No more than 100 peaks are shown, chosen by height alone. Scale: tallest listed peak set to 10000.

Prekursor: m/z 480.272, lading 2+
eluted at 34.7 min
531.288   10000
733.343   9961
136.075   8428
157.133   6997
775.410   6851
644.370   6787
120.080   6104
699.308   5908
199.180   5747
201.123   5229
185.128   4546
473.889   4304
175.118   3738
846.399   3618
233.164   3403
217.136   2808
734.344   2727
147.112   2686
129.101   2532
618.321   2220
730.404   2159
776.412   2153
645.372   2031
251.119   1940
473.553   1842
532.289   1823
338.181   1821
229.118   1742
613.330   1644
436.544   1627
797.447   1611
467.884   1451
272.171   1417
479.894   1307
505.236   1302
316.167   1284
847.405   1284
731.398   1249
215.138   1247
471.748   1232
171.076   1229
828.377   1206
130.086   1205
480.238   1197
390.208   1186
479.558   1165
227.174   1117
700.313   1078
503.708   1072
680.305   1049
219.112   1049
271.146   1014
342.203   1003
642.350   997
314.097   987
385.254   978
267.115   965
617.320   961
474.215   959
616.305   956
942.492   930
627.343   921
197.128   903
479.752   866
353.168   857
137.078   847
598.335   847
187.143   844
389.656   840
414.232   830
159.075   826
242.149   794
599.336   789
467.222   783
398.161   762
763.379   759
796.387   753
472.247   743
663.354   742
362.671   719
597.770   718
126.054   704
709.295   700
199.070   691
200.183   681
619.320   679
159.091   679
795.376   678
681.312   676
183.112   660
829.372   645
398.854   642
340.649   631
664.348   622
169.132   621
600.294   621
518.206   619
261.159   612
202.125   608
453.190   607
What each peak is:
m/z 175.12: y1+
m/z 531.29: y5+
m/z 644.37: y6+
m/z 775.41: y7+
m/z 185.13: b2+
m/z 316.17: b3+
m/z 627.34: y6-NH3+
m/z 157.13: a2+
m/z 242.15: int. IGA
m/z 532.29: y5+ M+1
m/z 645.37: y6+ M+1
m/z 776.41: y7+ M+1
Rank 1: ALMIGAVER (0.95)
Modifications: none; Formula: C41H74N12O12S; Calculated mass: 958.5270 Da; Explained intensity: 26%; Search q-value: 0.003; Source protein: Splicing factor 3B subunit 3 (teg-4, O44985); Location: 130-138; Precursor neutral mass: 958.529 Da; Residues whose order the peaks leave open: A1-L2, G5-E8

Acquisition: Sample origin: Caenorhabditis elegans. Recorded for this sample: material: embryos; treatment: heat stress (26 °C); extract: GFP-Trap immunoprecipitation. Digestion of the proteins employed trypsin. Instrument = Orbitrap Exploris 480; fragmentation = HCD.